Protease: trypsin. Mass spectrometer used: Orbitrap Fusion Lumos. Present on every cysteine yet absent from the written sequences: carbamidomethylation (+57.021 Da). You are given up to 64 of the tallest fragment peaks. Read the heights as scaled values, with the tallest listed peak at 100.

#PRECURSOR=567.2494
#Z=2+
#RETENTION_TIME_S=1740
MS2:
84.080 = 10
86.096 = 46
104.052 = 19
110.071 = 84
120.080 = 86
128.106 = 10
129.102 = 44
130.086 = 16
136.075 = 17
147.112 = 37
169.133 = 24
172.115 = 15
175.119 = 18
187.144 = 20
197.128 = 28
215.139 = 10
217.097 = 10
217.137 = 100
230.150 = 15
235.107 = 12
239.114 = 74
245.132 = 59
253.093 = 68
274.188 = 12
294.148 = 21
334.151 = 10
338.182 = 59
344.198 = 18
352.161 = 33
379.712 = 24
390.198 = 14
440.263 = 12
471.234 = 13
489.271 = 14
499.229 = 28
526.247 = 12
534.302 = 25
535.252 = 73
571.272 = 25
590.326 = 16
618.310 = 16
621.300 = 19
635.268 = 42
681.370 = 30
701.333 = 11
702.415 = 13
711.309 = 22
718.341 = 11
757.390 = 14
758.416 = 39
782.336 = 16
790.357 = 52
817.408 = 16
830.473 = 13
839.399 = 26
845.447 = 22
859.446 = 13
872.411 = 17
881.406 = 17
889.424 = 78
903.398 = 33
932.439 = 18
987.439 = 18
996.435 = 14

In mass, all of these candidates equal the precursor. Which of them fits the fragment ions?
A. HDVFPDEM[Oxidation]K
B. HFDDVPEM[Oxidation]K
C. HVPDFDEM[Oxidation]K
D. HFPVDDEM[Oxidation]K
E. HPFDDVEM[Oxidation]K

The answer is A. The matched b and y ions number 10 for A, 4 for B, 4 for C, 4 for D and 4 for E.

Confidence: secure
Assignments: 84.080 -> imm(K-NH3), 104.052 -> imm(M), 110.071 -> imm(H), 120.080 -> imm(F), 129.102 -> y(1)-H2O, 130.086 -> y(1)-NH3, 147.112 -> y(1), 230.150 -> y(2)-CH4SO, 253.093 -> b(2), 294.148 -> y(2), 334.151 -> b(3)-H2O, 344.198 -> VFP internal, 352.161 -> b(3), 471.234 -> a(4), 499.229 -> b(4), 535.252 -> precursor-CH4SO++, 571.272 -> y(5)-CH4SO, 635.268 -> y(5), 711.309 -> b(6), 718.341 -> y(6)-CH4SO, 782.336 -> y(6), 817.408 -> y(7)-CH4SO, 881.406 -> y(7), 932.439 -> y(8)-CH4SO, 996.435 -> y(8)